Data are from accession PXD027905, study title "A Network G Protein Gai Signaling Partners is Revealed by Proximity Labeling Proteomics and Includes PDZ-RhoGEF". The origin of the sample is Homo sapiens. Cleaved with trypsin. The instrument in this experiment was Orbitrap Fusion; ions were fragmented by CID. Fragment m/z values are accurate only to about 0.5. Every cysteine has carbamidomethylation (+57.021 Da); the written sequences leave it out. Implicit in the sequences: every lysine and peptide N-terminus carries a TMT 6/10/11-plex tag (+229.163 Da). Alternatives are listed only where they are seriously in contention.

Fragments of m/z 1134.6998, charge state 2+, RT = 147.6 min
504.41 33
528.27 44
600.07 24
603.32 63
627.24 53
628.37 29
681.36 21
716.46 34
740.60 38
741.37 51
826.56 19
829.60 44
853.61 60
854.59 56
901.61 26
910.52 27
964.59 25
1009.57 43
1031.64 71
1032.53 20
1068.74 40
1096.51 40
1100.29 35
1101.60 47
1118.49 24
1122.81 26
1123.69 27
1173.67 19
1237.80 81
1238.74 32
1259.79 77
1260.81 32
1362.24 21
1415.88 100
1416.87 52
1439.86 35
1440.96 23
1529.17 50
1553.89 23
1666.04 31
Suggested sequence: QIGVLLGVLDSDIIVQK
Match probability: 99%
Modifications: only the fixed ones; Elemental formula: C98[13C]8H184N22[15N]2O29; Mass error: -0.9 ppm; Bonds covered: 11 of 16; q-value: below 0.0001; Organism: Homo sapiens; Observed mass: 2267.385 Da
Annotated peaks:
504.41 33 y2
528.27 44 b3
600.07 24 n/a
603.32 63 y3
627.24 53 n/a
628.37 29 n/a
681.36 21 n/a
716.46 34 y4
740.60 38 b5
741.37 51 n/a
826.56 19 n/a
829.60 44 y5
853.61 60 b6
854.59 56 n/a
901.61 26 n/a
910.52 27 b7
964.59 25 n/a
1009.57 43 b8
1031.64 71 y7
1032.53 20 y7 M+1
1068.74 40 n/a
1096.51 40 n/a
1100.29 35 n/a
1101.60 47 n/a
1118.49 24 n/a
1122.81 26 b9
1123.69 27 n/a
1173.67 19 n/a
1237.80 81 b10
1238.74 32 b10 M+1
1259.79 77 y9
1260.81 32 y9 M+1
1362.24 21 n/a
1415.88 100 y11
1416.87 52 y11 M+1
1439.86 35 b12
1440.96 23 b12 M+1
1529.17 50 n/a
1553.89 23 n/a
1666.04 31 b14